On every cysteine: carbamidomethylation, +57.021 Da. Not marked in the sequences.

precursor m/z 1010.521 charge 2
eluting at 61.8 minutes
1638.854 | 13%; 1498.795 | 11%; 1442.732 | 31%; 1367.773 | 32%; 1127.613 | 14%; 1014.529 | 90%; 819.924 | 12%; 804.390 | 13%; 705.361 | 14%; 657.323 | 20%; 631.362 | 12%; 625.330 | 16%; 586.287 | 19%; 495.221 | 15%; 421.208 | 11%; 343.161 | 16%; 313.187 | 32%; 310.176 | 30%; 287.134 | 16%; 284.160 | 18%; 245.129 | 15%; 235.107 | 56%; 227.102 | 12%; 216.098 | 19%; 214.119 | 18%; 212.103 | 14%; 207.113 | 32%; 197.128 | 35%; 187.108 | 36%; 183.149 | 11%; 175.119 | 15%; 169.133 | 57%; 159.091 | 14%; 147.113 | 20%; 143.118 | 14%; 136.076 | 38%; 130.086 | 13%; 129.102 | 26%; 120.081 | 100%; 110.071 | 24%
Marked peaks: 147.113: y1 +K; 310.176: y2 +Y; 586.287: y4 +FE; 657.323: y5 +A; 804.390: y6 +F; 1014.529: y8 +PL; 1127.613: y9 +L; 1442.732: y12 +SNN; 1638.854: y14 +PV; 819.924: y14^2+; 235.107: b2 +YA; 129.102: y1-H2O; 130.086: y1-NH3; 421.208: y3-H2O; 207.113: a2; 169.133: internal-PV-CO; 187.108: internal-VS; 197.128: internal-PV; 245.129: internal-FP; 284.160: internal-PVS; 495.221: internal-FAFE; 625.330: internal-PVSNNL; 705.361: internal-PLFAFE; 120.081: imm. F; 136.076: imm. Y
Sequences that fit:
  YAFPVSNNLPLFAFEYK: strong, 90%
Modifications: none
Matched intensity: 74%
Bonds covered: 10 of 16
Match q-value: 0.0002
Taxon: Homo sapiens
Stretches of unproven order: Y1-A2, P4-V5, S6-N8, P10-L11, F14-E15

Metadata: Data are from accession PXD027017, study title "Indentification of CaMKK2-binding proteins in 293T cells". The analysed material came from Homo sapiens. Experimental condition: strain: HEK293T; material: cells; genotype: overexpression of Flag-CaMKK2; treatment: pull-down with bait Flag-CaMKK2; extract: anti-Flag immunoprecipitate. Protease for the digest: trypsin. Spectra from Q Exactive, fragmentation method HCD.